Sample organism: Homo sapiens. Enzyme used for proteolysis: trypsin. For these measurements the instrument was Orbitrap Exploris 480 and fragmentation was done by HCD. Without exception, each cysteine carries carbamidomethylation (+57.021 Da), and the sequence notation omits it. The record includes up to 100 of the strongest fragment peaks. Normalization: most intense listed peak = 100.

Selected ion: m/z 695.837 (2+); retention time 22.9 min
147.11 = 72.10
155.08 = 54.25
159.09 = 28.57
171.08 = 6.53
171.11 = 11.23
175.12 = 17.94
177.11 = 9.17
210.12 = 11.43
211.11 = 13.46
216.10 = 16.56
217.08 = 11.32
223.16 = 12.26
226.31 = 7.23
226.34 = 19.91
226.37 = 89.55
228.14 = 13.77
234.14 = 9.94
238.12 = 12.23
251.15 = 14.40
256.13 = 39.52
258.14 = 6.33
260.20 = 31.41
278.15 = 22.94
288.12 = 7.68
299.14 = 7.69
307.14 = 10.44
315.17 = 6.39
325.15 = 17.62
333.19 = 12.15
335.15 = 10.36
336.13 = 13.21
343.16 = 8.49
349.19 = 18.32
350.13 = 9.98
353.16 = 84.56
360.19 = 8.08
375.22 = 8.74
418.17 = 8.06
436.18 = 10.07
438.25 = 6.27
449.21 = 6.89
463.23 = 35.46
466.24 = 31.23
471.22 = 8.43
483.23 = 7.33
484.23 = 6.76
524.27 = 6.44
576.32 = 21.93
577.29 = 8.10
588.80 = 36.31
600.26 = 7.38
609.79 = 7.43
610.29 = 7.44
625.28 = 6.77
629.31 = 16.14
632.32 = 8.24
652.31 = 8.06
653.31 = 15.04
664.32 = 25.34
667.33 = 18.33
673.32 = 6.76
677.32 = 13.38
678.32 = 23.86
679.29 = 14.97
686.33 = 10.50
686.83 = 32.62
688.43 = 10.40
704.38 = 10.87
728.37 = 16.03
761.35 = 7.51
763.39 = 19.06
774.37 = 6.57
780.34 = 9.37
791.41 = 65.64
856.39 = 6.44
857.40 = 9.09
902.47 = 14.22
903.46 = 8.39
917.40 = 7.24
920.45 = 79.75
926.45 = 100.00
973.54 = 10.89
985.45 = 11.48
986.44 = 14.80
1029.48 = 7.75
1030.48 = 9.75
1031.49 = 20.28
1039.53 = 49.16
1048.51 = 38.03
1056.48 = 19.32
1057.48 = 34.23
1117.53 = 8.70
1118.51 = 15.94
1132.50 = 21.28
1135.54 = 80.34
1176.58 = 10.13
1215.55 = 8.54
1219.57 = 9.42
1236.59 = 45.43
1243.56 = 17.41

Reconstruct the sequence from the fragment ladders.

Neutral precursor mass: 1389.659 Da, from m/z 695.837 at charge 2+.

y series (read from the C-terminus; start 19.018, water plus a proton):
y1 147.11: +128.09 = K
y2 278.15: +131.04 = M
y3 349.19: +71.04 = A
y4 463.23: +114.04 = N
y5 576.32: +113.09 = L/I
y6 704.38: +128.06 = Q
y7 791.41: +87.03 = S
y8 920.45: +129.04 = E
y9 1048.51: +128.06 = Q
y10 1135.54: +87.03 = S
y11 1236.59: +101.05 = T
Final y -> MH+: 154.08 = a gap that fits G + P (order open)

Starting from a proton (1.007), the b series reads from the N-terminus:
b2 155.08: +154.07 = a gap that fits G + P (order open)
b3 256.13: +101.05 = T
b4 343.16: +87.03 = S
b5 471.22: +128.06 = Q
b6 600.26: +129.04 = E

Together the steps give [154.07 Da]TSQESQLNAMK, with each open stretch written as its mass. I and L are not distinguished.

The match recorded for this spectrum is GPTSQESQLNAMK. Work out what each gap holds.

GP accounts for the 154.07 gap (calc. 154.074).
The peptide's calculated mass is 1389.656 Da.

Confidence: 99%
Marked peaks: 147.11 y1 +K, 278.15 y2 +M, 349.19 y3 +A, 463.23 y4 +N, 576.32 y5 +L, 704.38 y6 +Q, 791.41 y7 +S, 920.45 y8 +E, 1048.51 y9 +Q, 1135.54 y10 +S, 1236.59 y11 +T, 667.33 y12++ +P, 155.08 b2 +GP, 256.13 b3 +T, 343.16 b4 +S, 471.22 b5 +Q, 600.26 b6 +E, 774.37 y7-NH3, 1031.49 y9-NH3, 1117.53 y10-H2O, 1118.51 y10-NH3, 1219.57 y11-NH3, 609.79 y11-H2O++, 238.12 b3-H2O, 325.15 b4-H2O, 228.14 a3, 315.17 a4, 686.83 p-H2O++, 610.29 y11-H2O++ iso1